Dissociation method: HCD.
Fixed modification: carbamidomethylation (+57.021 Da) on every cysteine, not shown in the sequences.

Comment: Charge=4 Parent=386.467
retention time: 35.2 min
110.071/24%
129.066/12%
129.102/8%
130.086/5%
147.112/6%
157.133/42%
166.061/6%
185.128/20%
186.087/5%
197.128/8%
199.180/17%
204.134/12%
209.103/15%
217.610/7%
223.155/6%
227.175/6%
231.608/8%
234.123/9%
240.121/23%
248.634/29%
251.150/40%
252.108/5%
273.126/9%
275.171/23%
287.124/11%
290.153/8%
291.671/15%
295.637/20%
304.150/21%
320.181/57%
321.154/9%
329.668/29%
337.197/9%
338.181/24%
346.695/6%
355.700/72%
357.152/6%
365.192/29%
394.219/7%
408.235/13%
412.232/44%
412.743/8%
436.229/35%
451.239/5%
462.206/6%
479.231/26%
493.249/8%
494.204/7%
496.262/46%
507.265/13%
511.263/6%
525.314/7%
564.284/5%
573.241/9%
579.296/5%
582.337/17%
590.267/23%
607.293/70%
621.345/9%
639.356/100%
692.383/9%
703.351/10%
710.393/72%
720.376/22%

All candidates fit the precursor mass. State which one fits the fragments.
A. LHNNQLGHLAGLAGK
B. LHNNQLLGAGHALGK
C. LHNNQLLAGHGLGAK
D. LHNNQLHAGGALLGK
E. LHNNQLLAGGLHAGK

Choice E (LHNNQLLAGGLHAGK). The number of matched b and y ions is 10 for A, 14 for B, 15 for C, 10 for D and 18 for E.

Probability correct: 0.99
Matched peaks:
639.356	y7
355.700	y8^2+
710.393	y8
607.293	b5
320.181	y7^2+
412.232	y4
157.133	int. LA-CO
251.150	b2
365.192	b3
479.231	b4
110.071	H immonium
240.121	b4^2+
275.171	y3
590.267	b5-NH3
720.376	b6
304.150	b5^2+
295.637	b5-NH3^2+
185.128	int. LA
582.337	y6
199.180	int. LL-CO
291.671	y6^2+
209.103	int. HA
204.134	y2
129.066	int. AG
703.351	b6-NH3
337.197	a3
692.383	a6
231.608	b4-NH3^2+
129.102	y1-H2O
525.314	y5
394.219	y4-H2O
462.206	b4-NH3
147.112	y1
357.152	int. NNQ
227.175	int. LL
223.155	a2
579.296	a5
451.239	a4
252.108	int. HN
130.086	y1-NH3
186.087	int. AGG